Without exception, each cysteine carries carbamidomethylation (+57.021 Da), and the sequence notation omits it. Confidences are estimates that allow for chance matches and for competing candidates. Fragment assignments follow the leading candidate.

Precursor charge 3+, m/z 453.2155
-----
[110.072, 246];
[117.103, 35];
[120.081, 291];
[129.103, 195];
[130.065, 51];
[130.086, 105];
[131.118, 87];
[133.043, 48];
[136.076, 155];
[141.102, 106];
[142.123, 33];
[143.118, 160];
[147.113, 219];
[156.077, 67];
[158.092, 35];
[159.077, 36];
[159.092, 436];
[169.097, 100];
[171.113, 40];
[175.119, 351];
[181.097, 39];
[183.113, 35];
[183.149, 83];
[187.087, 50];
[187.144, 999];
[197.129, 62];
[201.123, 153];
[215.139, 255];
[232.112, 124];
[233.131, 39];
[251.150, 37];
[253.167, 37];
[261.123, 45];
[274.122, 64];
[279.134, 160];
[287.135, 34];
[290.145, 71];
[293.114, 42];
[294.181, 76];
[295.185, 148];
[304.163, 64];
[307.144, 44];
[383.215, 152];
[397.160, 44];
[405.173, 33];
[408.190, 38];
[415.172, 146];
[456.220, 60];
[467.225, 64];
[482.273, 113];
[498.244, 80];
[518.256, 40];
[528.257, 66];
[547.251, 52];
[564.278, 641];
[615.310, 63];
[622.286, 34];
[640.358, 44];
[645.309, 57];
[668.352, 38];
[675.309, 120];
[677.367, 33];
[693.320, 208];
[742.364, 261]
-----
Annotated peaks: 175.119 y1+; 120.081 Imm-F; 742.364 y6+; 110.072 Imm-H; 383.215 y3+; 498.244 y4+; 274.122 b2+; 645.309 y5+; 133.043 Imm-C(cam); 158.092 y1-NH3+
Rank 1: LCVQDPFDHAR (0.99)
Calculated mass: 1356.6245 Da | Precursor mass error: +0.1 ppm | Bond coverage: 6 of 10 | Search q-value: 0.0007 | Measured neutral mass: 1356.625 Da | Residues whose order the peaks leave open: L1-C2, V3-D5, H9-A10

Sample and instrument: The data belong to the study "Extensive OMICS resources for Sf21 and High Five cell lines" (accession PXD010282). Organisms in this study: Spodoptera frugiperda and Trichoplusia ni. Sample conditions: strain: Sf21; material: cells; extract: tryptic peptides, high pH reversed-phase prefractionated; method: MaxQuant Andromeda peak list, HCD FTMS. Digestion was done with trypsin. Where isotope peaks gave a fragment's charge, it was converted to its singly charged m/z.